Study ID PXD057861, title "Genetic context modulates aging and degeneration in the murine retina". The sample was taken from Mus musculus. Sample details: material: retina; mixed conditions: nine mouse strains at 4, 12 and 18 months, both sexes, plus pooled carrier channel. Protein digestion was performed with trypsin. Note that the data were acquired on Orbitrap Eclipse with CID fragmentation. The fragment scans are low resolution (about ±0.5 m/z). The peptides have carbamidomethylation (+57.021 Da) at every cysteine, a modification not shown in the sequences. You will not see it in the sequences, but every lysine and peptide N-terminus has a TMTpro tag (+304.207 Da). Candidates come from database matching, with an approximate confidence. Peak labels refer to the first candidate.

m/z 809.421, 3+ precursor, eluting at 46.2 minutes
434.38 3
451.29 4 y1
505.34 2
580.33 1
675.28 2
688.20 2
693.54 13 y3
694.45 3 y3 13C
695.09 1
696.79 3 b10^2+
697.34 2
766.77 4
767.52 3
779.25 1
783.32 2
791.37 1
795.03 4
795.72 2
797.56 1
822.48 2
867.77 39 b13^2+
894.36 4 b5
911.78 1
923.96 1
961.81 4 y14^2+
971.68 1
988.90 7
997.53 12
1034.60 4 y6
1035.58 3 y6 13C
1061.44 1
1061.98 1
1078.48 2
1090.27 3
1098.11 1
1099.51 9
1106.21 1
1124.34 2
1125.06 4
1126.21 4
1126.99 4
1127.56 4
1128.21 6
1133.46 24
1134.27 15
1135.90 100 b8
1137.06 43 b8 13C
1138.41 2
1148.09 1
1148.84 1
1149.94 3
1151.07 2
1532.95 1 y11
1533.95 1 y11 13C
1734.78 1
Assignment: EATCQPSGTRPEDIEK
Conf.: 99%
Runners-up: -
Modifications: only the fixed ones
Share of listed intensity explained: 60%
Cleavages seen: 6 of 15
Organism: Mus musculus